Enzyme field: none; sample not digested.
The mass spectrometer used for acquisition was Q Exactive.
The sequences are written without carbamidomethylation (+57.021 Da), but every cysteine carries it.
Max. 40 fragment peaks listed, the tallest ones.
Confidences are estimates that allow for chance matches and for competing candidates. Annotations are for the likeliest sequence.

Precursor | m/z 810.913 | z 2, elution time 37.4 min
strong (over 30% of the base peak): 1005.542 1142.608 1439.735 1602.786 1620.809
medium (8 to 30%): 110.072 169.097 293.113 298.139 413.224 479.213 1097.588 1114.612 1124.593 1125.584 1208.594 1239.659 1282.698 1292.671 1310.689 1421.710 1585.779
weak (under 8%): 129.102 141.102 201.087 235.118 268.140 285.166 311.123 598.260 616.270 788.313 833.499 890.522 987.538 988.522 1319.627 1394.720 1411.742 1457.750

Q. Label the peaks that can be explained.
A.
imm. H	110.072
internal PA-CO	141.102
internal PA	169.097
internal AE	201.087
internal HP	235.118
b2-NH3	268.140
b2	285.166
y2-H2O	293.113
internal PAE	298.139
y2	311.123
b3	413.224
y4	479.213
y5-H2O	598.260
y5	616.270
y7	788.313
b7	833.499
b8	890.522
b9-H2O	987.538
b9-NH3	988.522
b9	1005.542
a10	1114.612
b10-H2O	1124.593
b10-NH3	1125.584
b10	1142.608
y11	1208.594
b11	1239.659
a12	1282.698
b12-H2O	1292.671
b12	1310.689
y12-NH3	1319.627
a13	1411.742
b13-H2O	1421.710
b13	1439.735
parent	1620.809

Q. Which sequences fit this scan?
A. QRQPPLLGDHPAEY 0.99

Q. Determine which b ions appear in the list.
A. b2, b3, b7, b8, b9, b10, b11, b12 and b13.